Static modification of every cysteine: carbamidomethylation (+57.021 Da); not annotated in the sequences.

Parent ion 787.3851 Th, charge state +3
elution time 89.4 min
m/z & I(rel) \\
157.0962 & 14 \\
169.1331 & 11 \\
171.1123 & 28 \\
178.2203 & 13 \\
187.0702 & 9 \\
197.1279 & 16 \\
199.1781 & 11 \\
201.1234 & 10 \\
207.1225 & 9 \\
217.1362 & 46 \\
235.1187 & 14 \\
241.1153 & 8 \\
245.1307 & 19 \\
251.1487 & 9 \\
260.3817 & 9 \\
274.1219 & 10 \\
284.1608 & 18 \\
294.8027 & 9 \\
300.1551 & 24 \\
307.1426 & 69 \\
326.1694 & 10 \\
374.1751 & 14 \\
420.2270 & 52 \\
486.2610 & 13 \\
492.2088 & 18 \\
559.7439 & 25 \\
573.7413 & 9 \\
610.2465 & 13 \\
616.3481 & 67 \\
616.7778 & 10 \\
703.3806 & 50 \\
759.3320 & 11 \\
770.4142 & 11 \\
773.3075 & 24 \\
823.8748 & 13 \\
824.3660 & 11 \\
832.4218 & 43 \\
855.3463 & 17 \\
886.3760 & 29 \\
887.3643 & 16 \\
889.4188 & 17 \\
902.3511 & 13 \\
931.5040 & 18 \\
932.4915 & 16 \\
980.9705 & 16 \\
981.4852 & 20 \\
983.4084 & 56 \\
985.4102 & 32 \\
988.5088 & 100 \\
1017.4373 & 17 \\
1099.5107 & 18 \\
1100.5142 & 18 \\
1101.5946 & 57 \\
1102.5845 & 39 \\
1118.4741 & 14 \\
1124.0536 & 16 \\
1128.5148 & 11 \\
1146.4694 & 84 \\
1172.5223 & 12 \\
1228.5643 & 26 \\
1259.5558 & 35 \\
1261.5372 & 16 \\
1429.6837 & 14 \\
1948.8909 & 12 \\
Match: MLEPHSCQYILGVESPVICK
Confidence: 0.99
Also possible: none close
Chemical formula: C103H166N26O31S3
Calculated monoisotopic mass: 2359.1374 Da
Explained intensity: 60%
Bond coverage: 12 of 19
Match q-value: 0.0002
From protein: Endoplasmic reticulum lectin 1 (ERLEC1, Q96DZ1)
Organism: Homo sapiens
Precursor neutral mass: 2359.133 Da
Specificity: one end was not made by the enzyme
Order not shown by the fragments: M1-L2, P4-C7, G12-V13, P16-V17, C19-K20
Peak annotations: 157.0962 (int(GV)), 169.1331 (int(PV-CO)), 171.1123 (int(LG)), 197.1279 (int(PV)), 207.1225 (int(PH-CO)), 217.1362 (a2), 235.1187 (int(PH)), 245.1307 (b2), 274.1219 (int(IC)), 284.1608 (int(SPV)), 307.1426 (y2), 374.1751 (b3), 420.2270 (y3), 492.2088 (b8++), 573.7413 (b9++), 616.3481 (y5), 703.3806 (y6), 773.3075 (int(PHSCQY)), 832.4218 (y7), 855.3463 (b7), 983.4084 (b8), 988.5088 (y9), 1101.5946 (y10), 1118.4741 (a9), 1146.4694 (b9), 1259.5558 (b10)

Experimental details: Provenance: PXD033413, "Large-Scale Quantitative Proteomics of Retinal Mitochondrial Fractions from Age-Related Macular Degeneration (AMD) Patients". The sample was sourced from Homo sapiens. The sample: material: retinal pigment epithelium, organelle-enriched fraction; clinical group: no AMD (Minnesota Grading System stage 1). The proteins were cleaved with trypsin. Acquired on Orbitrap Fusion Lumos.